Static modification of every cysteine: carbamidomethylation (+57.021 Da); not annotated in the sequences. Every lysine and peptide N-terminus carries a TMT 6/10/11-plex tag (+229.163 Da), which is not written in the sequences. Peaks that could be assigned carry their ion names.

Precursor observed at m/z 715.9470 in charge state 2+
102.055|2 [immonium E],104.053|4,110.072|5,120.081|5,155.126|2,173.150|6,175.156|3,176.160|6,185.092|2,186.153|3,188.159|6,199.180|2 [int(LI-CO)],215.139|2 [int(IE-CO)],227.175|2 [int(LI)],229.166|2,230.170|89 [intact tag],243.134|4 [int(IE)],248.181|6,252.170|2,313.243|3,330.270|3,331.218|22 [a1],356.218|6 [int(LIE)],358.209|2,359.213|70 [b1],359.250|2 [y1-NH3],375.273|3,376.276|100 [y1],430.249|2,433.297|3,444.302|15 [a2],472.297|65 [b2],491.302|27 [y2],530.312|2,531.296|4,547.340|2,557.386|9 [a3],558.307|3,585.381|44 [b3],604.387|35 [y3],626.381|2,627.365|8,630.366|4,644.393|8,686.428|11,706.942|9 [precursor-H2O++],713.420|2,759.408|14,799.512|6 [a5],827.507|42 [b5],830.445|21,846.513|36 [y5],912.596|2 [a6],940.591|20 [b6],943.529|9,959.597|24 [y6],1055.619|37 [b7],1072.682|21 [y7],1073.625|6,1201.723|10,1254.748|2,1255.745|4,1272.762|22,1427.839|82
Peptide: ELIEILDK
Reliability: firm
Other possibilities: -
Modified residues: only the fixed ones | Formula: C60[13C]8H117N11[15N]2O19 | Theoretical neutral mass: 1429.8798 Da | Cleavages seen: 6 of 7 | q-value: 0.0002 | Observed mass: 1429.879 Da | Residues whose order the peaks leave open: E4-I5

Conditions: Species sampled: Staphylococcus aureus. Sample details: tmt mix: ticagrelor doses and temperatures (2D thermal proteome profiling). Protease used: trypsin. The instrument in this experiment was Q Exactive.